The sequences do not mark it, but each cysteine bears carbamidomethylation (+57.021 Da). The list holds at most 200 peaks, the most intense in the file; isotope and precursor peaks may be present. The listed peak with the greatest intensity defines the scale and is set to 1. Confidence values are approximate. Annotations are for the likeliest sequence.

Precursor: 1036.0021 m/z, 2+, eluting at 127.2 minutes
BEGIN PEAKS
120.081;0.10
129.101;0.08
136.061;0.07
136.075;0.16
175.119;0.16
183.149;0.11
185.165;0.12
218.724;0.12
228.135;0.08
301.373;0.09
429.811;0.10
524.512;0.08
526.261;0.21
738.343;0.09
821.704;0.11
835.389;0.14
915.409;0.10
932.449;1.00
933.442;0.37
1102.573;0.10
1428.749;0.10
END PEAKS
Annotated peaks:
175.119,y1
526.261,y4
738.343,y6
835.389,y7
932.449,y8
915.409,y8-NH3
185.165,a2
136.075,Y immonium
Sequences that fit:
1) VLDGSGDPLDGLPPPDTSYR: 90%
Chemical formula: C90H139N23O33
Calculated monoisotopic mass: 2069.9906 Da
Mass error: -0.4 ppm
Explained intensity: 57%
Backbone bonds with an ion: 5 of 19
From protein: Flagellum-specific ATP synthase (fliI, B4EYL8)
Residues: 119-138
Observed mass: 2069.990 Da
Order not shown by the fragments: V1-L12, P15-D16, T17-Y19

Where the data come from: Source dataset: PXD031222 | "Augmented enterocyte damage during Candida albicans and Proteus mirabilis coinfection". The study covers Candida albicans and Proteus mirabilis HI4320. Conditions of this sample: strain: HI4320; medium: KBM cell culture medium; treatment: none (unconditioned medium); time: 5 h. The proteins underwent trypsin digestion. Instrument of acquisition: Q Exactive HF.